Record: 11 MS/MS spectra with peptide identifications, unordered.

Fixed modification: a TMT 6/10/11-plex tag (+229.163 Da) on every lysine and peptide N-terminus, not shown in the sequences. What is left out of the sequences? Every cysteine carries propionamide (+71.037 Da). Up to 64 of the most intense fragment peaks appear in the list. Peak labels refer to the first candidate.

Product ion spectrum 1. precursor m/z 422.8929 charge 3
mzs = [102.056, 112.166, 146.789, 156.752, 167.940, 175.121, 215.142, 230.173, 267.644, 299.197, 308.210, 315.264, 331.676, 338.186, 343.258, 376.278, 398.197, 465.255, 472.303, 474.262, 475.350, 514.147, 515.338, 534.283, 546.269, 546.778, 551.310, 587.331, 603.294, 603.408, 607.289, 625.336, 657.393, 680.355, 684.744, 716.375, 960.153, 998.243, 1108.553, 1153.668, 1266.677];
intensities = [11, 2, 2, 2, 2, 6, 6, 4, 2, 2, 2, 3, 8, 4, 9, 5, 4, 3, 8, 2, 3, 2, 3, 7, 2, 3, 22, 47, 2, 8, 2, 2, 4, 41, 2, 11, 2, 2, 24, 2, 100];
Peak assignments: 175.121 is y1 +R, 338.186 is y2 +Y, 551.310 is y4 +GR, 680.355 is y5 +E, 398.197 is y6^2+ +D, 343.258 is b1 +L, 472.303 is b2 +E, 587.331 is b3 +D, 716.375 is b4 +E, 465.255 is b6^2+ +GR, 534.283 is y4-NH3, 267.644 is y4-NH3^2+, 331.676 is y5-H2O^2+, 315.264 is a1, 1266.677 is prec, 102.056 is immonium E, 230.173 is whole tag
Match: LEDEGRYR
P(correct): 0.99
Close rivals: -

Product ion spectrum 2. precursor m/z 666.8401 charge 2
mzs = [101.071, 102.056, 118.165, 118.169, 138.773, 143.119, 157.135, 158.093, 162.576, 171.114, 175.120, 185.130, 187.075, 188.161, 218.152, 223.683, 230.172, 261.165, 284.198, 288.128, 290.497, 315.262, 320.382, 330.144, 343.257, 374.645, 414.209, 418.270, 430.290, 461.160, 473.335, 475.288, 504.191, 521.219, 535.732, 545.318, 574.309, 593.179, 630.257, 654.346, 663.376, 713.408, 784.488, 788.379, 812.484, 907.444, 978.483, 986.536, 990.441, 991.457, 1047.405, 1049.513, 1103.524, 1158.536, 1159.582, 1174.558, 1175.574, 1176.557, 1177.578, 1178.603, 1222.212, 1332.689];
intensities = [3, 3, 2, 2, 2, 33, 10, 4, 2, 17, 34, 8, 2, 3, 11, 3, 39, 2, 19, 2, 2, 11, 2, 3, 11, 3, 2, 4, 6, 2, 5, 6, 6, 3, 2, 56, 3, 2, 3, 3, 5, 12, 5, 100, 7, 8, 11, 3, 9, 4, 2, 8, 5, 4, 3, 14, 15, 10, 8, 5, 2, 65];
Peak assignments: 175.120 is y1 +R, 521.219 is y4 +CGD, 788.379 is y7 +PAV, 990.441 is y9 +SD, 343.257 is b1 +L, 430.290 is b2 +S, 545.318 is b3 +D, 713.408 is b5 +PA, 812.484 is b6 +V, 986.536 is b7 +C, 158.093 is y1-NH3, 330.144 is y3-NH3, 504.191 is y4-NH3, 315.262 is a1, 784.488 is a6, 1332.689 is prec, 143.119 is AV-CO internal, 171.114 is AV internal, 230.172 is whole tag
Match: LSDPAVCGDR
P(correct): 0.98
Close rivals: -

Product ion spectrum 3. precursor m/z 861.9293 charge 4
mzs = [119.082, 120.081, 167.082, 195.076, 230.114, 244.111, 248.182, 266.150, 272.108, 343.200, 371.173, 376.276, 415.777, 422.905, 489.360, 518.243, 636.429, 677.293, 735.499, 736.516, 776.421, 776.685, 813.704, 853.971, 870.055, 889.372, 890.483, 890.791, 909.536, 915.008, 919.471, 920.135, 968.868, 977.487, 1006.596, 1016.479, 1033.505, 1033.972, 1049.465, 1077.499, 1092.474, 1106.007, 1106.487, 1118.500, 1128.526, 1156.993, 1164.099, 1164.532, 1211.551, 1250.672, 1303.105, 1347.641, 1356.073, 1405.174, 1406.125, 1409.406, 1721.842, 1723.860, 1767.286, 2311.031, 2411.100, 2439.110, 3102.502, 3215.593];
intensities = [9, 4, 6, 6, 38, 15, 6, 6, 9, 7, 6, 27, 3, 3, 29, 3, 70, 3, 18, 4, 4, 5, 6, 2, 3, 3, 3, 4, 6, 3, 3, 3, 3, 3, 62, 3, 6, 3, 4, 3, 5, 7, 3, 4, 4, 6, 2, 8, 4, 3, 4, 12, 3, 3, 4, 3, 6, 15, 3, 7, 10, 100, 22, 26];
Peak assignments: 376.276 is y1 +K, 489.360 is y2 +I, 636.429 is y3 +F, 735.499 is y4 +V, 909.536 is y5 +C, 1006.596 is y6 +P, 1347.641 is b11, 2311.031 is b20, 2439.110 is b21 +Q, 1211.551 is b21-NH3^2+, 2411.100 is a21, 244.111 is PC-CO internal, 272.108 is PC internal, 371.173 is PCV internal, 518.243 is PCVF internal, 120.081 is immonium F
Match: TQLGDCSGIGDPTHYGYSTGQPCVFIK
P(correct): 0.90
Close rivals: -

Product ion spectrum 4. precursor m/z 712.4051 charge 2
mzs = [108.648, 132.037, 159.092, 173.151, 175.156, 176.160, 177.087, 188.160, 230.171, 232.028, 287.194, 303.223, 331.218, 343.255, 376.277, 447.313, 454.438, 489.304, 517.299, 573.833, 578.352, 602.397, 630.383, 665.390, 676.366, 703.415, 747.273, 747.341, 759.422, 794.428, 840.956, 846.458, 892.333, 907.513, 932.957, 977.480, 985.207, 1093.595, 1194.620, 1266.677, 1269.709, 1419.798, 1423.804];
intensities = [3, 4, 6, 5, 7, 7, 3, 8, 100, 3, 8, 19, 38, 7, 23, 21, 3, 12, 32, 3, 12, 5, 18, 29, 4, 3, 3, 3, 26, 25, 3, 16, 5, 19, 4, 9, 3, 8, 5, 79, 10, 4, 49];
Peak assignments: 376.277 is y1 +K, 447.313 is y2 +A, 578.352 is y3 +M, 665.390 is y4 +S, 794.428 is y5 +E, 907.513 is y6 +L, 1093.595 is y7 +W, 331.218 is b1 +T, 517.299 is b2 +W, 630.383 is b3 +L, 759.422 is b4 +E, 846.458 is b5 +S, 303.223 is a1, 489.304 is a2, 1423.804 is prec, 159.092 is immonium W, 230.171 is whole tag
Match: TWLESMAK
P(correct): 0.99
Close rivals: -

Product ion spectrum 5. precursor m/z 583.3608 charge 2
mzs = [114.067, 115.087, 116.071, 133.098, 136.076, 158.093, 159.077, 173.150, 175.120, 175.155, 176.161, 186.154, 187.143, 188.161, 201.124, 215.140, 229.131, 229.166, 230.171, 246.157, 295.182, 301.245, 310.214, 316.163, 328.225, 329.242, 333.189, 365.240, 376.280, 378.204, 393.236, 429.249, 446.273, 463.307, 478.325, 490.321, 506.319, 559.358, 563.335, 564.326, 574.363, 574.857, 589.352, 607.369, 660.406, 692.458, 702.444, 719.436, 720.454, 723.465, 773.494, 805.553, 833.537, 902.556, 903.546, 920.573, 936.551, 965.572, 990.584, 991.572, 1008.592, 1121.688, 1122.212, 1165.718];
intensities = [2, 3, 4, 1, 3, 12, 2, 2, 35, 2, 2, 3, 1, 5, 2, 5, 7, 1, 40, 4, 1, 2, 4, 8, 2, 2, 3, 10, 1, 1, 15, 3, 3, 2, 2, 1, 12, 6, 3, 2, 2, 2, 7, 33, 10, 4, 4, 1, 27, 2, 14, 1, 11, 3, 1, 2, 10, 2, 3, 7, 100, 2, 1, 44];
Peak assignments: 175.120 is y1 +R, 246.157 is y2 +A, 333.189 is y3 +S, 446.273 is y4 +L, 559.358 is y5 +L, 660.406 is y6 +T, 773.494 is y7 +L, 393.236 is b1 +Y, 506.319 is b2 +L, 607.369 is b3 +T, 720.454 is b4 +L, 833.537 is b5 +L, 920.573 is b6 +S, 158.093 is y1-NH3, 229.131 is y2-NH3, 316.163 is y3-NH3, 429.249 is y4-NH3, 589.352 is b3-H2O, 702.444 is b4-H2O, 902.556 is b6-H2O, 365.240 is a1, 478.325 is a2, 692.458 is a4, 574.363 is prec-H2O^2+, 574.857 is prec-NH3^2+, 1165.718 is prec, 159.077 is SA internal, 201.124 is LS internal, 215.140 is LT internal, 310.214 is LTL-H2O internal, 328.225 is LTL internal, 136.076 is immonium Y, 230.171 is whole tag
Match: YLTLLSAR
P(correct): 0.99
Close rivals: -

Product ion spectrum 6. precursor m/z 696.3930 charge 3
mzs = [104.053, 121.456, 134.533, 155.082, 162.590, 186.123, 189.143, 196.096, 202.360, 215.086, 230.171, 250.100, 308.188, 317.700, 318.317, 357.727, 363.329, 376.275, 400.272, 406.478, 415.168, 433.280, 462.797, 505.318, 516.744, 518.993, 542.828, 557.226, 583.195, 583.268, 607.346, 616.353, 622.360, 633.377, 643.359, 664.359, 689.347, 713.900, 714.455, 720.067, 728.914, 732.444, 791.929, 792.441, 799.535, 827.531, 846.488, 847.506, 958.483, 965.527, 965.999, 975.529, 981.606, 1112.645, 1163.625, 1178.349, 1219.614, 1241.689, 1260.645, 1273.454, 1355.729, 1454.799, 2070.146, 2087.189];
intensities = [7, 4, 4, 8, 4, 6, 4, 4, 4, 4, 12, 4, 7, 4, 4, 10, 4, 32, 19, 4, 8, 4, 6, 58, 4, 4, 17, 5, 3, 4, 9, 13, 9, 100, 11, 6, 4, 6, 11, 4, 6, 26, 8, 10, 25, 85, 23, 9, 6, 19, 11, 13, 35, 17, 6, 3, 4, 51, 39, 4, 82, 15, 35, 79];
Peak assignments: 376.275 is y1 +K, 505.318 is y2 +E, 633.377 is y3 +Q, 732.444 is y4 +V, 846.488 is y5 +N, 975.529 is y6 +E, 1260.645 is y9 +PGM, 357.727 is b5^2+, 827.531 is b6 +L, 462.797 is b7^2+ +P, 981.606 is b8 +G, 1112.645 is b9 +M, 1241.689 is b10 +E, 1355.729 is b11 +N, 1454.799 is b12 +V, 791.929 is b13^2+ +Q, 616.353 is y3-NH3, 308.188 is y3-H2O^2+, 799.535 is a6, 155.082 is PG internal, 415.168 is PGME internal, 104.053 is immonium M, 230.171 is whole tag
Match: RVASALPGMENVQEK
P(correct): 0.99
Close rivals: -

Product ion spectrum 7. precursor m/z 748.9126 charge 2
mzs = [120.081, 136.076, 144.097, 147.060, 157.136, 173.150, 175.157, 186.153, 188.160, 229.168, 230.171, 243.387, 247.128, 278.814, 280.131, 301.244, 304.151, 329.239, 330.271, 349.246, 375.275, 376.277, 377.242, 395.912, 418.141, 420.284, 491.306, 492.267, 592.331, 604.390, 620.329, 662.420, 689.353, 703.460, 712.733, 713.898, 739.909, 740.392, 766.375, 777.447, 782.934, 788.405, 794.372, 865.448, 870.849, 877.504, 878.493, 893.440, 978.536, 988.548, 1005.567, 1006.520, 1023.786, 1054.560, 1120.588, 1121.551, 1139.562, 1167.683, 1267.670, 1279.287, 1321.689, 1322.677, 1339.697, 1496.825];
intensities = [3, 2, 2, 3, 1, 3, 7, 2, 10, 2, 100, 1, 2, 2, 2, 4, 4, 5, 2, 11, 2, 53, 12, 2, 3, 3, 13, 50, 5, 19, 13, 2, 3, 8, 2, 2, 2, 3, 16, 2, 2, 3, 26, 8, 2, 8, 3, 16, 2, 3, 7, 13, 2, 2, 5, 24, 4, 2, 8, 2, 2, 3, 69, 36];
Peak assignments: 376.277 is y1 +K, 491.306 is y2 +D, 604.390 is y3 +L, 703.460 is y4 +V, 877.504 is y5 +C, 1005.567 is y6 +Q, 1120.588 is y7 +D, 377.242 is b1 +F, 492.267 is b2 +D, 620.329 is b3 +Q, 794.372 is b4 +C, 893.440 is b5 +V, 1006.520 is b6 +L, 1121.551 is b7 +D, 988.548 is y6-NH3, 349.246 is a1, 592.331 is a3, 766.375 is a4, 865.448 is a5, 978.536 is a6, 739.909 is prec-H2O^2+, 740.392 is prec-NH3^2+, 1496.825 is prec, 418.141 is DQC internal, 120.081 is immonium F, 230.171 is whole tag
Match: FDQCVLDK
P(correct): 0.99
Close rivals: -

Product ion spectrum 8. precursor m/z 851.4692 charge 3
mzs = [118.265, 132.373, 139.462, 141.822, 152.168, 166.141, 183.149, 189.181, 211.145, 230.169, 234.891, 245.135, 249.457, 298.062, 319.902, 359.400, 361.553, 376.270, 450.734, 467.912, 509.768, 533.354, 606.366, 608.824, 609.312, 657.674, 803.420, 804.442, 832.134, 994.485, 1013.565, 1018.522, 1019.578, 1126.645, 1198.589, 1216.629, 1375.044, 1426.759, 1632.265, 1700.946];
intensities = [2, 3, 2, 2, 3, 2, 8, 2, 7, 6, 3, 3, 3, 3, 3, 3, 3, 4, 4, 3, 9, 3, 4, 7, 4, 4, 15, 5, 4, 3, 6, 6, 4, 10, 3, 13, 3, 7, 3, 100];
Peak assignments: 376.270 is y1 +K, 606.366 is y3 +TE, 1018.522 is y7, 509.768 is y7^2+, 1216.629 is y9 +PT, 608.824 is y9^2+, 1426.759 is y11 +PL, 803.420 is b5, 1013.565 is b7 +PI, 1126.645 is b8 +L, 230.169 is whole tag
Match: M(+15.99)ESPIPILPLPTPDAETEK
P(correct): 0.90
Close rivals: -

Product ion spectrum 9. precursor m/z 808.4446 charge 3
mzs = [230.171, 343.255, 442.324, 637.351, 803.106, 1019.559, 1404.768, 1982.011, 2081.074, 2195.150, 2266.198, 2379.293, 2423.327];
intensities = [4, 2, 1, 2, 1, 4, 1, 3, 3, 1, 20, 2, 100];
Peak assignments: 637.351 is y3 +CSK, 1019.559 is y6 +PWV, 1982.011 is y14, 2081.074 is y15 +V, 343.255 is b1 +L, 442.324 is b2 +V, 1404.768 is b10, 2423.327 is prec, 230.171 is whole tag
Match: LVSTECLTTRPWVCSK
P(correct): 0.90
Close rivals: -

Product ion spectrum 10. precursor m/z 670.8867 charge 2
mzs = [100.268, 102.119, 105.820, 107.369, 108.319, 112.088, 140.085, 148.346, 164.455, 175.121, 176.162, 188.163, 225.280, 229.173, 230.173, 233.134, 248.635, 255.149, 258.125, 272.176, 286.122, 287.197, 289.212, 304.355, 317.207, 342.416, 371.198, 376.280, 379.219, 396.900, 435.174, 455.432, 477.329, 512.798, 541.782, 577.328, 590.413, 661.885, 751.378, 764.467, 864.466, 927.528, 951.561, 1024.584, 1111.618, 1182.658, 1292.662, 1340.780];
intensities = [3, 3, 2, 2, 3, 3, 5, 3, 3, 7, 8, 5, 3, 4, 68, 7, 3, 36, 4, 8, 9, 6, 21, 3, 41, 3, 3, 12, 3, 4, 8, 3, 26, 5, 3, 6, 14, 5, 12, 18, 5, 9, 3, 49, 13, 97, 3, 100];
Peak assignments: 376.280 is y1 +K, 477.329 is y2 +T, 590.413 is y3 +I, 764.467 is y4 +C, 927.528 is y5 +Y, 1024.584 is y6 +P, 512.798 is y6^2+, 317.207 is b1 +S, 577.328 is b3 +PY, 751.378 is b4 +C, 864.466 is b5 +I, 289.212 is a1, 661.885 is prec-H2O^2+, 1340.780 is prec, 435.174 is PYC internal, 230.173 is whole tag
Match: SPYCITK
P(correct): 0.99
Close rivals: -

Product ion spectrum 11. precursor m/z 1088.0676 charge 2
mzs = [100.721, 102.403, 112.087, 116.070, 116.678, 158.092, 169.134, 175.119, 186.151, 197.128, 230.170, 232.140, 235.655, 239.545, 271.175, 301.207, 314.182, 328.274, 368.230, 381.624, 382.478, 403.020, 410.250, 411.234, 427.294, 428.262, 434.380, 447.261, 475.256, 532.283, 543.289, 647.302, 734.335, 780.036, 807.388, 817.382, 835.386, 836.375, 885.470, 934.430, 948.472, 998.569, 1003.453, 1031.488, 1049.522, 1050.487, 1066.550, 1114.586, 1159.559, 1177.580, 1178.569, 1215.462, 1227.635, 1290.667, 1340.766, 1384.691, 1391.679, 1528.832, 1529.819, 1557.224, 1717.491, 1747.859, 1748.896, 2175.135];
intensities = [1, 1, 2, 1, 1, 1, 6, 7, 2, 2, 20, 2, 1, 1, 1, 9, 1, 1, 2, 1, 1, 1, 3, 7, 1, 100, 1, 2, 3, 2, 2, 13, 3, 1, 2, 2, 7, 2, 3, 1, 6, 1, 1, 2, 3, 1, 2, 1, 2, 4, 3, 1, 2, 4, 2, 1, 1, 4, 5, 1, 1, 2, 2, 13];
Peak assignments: 175.119 is y1 +R, 232.140 is y2 +G, 428.262 is y4 +PV, 543.289 is y5 +D, 885.470 is y9, 998.569 is y10 +I, 1340.766 is y13 +LTQ, 1528.832 is y15 +ST, 301.207 is b1 +A, 475.256 is b2 +C, 532.283 is b3 +G, 647.302 is b4 +D, 734.335 is b5 +S, 835.386 is b6 +T, 948.472 is b7 +L, 1049.522 is b8 +T, 1177.580 is b9 +Q, 1290.667 is b10 +I, 1391.679 is b11 +T, 1747.859 is b15, 158.092 is y1-NH3, 314.182 is y3-NH3, 410.250 is y4-H2O, 411.234 is y4-NH3, 817.382 is b6-H2O, 1031.488 is b8-H2O, 1159.559 is b9-H2O, 447.261 is a2, 807.388 is a6, 2175.135 is prec, 169.134 is PV-CO internal, 197.128 is PV internal, 112.087 is immonium R-NH3, 230.170 is whole tag
Match: ACGDSTLTQITAGLDPVGR
P(correct): 0.99
Close rivals: -

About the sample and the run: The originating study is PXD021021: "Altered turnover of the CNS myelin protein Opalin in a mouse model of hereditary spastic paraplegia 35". The sample originates from Mus musculus. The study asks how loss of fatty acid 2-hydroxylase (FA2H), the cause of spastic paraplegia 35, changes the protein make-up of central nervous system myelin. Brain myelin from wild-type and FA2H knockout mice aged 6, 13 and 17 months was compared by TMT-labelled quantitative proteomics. Myelin purified from brain by sucrose gradient; acetone precipitation, DTT reduction, acrylamide alkylation, trypsin digestion, TMTsixplex labelling, OFFGEL fractionation (12 fractions), StageTip desalting; Easy-nLC C18 60 min gradient, Orbitrap Velos HCD top10. Digestion: trypsin. Instrument | LTQ Orbitrap Velos. Fragments with a clear isotope pattern were recalculated as singly charged ions.